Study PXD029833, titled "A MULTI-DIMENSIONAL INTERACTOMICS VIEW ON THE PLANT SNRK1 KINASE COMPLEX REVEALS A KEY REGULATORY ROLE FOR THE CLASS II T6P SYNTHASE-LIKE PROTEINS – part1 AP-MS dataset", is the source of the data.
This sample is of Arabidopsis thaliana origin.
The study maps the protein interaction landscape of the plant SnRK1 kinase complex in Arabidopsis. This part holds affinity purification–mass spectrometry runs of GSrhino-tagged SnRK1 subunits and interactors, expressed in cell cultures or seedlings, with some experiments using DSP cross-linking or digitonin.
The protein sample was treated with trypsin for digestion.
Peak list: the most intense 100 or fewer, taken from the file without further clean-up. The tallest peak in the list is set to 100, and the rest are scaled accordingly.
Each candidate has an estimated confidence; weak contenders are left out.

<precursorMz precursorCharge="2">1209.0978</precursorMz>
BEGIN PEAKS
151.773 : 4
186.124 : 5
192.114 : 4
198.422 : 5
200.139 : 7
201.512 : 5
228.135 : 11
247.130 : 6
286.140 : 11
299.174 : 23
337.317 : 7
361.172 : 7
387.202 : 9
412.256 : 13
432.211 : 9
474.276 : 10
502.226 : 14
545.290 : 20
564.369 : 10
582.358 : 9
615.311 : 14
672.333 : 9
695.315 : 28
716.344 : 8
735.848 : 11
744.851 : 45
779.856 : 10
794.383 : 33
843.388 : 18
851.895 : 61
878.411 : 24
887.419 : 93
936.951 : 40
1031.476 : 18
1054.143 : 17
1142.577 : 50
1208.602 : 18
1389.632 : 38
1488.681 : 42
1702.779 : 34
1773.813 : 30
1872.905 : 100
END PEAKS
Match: RTEDLGGNSTTQEVVDAVIANLD, almost certain, 99%
Modifications: none
Elemental formula: C99H165N29O41
Calculated monoisotopic mass: 2416.1718 Da
Share of listed intensity explained: 88%
Backbone bonds with an ion: 16 of 22
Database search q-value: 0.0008
Measured neutral mass: 2416.181 Da
Termini: one end was not made by the enzyme
Residues the ladder does not order: R1-E3, G7-N8, S9-T10, T11-E13
Labelled peaks: 1872.905 = b18+, 887.419 = b17++, 851.895 = b16++, 1142.577 = b22++, 744.851 = b14++, 1488.681 = b14+, 936.951 = b18++, 1389.632 = b13+, 1702.779 = b16+, 794.383 = b15++, 1773.813 = b17+, 695.315 = b13++, 878.411 = b17-H2O++, 299.174 = int(IAN), 545.290 = y5+, 1031.476 = b10+, 843.388 = b8+, 502.226 = b4+, 615.311 = b5+, 412.256 = int(IANL), 735.848 = b14-H2O++, 228.135 = int(NL), 286.140 = int(DLG), 672.333 = b6+, 432.211 = y4+, 387.202 = b3+, 361.172 = y3+, 200.139 = int(NL-CO), 247.130 = y2+